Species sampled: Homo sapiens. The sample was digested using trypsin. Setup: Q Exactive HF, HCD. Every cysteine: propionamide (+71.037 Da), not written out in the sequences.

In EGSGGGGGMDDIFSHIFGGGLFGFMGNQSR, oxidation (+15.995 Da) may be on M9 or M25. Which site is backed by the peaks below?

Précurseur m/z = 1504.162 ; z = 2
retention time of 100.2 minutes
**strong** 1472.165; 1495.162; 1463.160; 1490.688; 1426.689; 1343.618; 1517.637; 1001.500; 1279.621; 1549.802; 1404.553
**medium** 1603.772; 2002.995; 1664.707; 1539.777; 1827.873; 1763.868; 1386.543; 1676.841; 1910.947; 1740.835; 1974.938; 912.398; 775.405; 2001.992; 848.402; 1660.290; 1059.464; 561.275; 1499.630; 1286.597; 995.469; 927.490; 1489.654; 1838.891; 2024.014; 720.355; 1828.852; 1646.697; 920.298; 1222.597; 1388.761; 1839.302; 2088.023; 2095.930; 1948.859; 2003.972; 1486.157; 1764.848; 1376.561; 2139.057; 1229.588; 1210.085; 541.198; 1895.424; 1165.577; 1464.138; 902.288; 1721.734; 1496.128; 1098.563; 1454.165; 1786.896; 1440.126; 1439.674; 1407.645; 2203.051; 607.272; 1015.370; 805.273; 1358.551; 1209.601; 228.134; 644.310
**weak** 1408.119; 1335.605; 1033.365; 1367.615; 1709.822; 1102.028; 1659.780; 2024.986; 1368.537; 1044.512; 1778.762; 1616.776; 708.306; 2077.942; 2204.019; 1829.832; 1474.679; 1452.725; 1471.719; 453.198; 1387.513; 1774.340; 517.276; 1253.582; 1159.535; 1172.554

M25 fits y13 at 1343.618, y14 at 1490.688 and b16 at 1517.637; the alternative, M9, fails to. The modification is located at M25, i.e. EGSGGGGGMDDIFSHIFGGGLFGFM(ox)GNQSR.

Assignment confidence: secure, 99%
What each peak is: {"228.134": "int GGL", "541.198": "b8-H2O", "561.275": "y5", "644.310": "y6-CH4SO", "708.306": "y6", "805.273": "b10", "848.402": "y8-CH4SO", "902.288": "b11-H2O", "912.398": "y8", "920.298": "b11", "995.469": "y9-CH4SO", "1015.370": "b12-H2O", "1044.512": "y19(2+)", "1059.464": "y9", "1102.028": "y20(2+)", "1159.535": "y21(2+)", "1165.577": "y11-CH4SO", "1172.554": "y10", "1222.597": "y12-CH4SO", "1229.588": "y11", "1253.582": "y23(2+)", "1279.621": "y13-CH4SO", "1286.597": "y12", "1343.618": "y13", "1367.615": "y27(2+)", "1376.561": "a15", "1386.543": "b15-H2O", "1404.553": "b15", "1408.119": "b29-H2O(2+)", "1426.689": "y14-CH4SO", "1472.165": "p-CH4SO(2+)", "1490.688": "y14", "1495.162": "p-H2O(2+)", "1499.630": "b16-H2O", "1517.637": "b16", "1539.777": "y15-CH4SO", "1603.772": "y15", "1646.697": "b17-H2O", "1664.707": "b17", "1676.841": "y16-CH4SO", "1721.734": "b18", "1740.835": "y16", "1763.868": "y17-CH4SO", "1778.762": "b19", "1827.873": "y17", "1910.947": "y18-CH4SO", "1948.859": "b21", "1974.938": "y18", "2024.014": "y19-CH4SO", "2088.023": "y19", "2095.930": "b22", "2139.057": "y20-CH4SO", "2203.051": "y20"}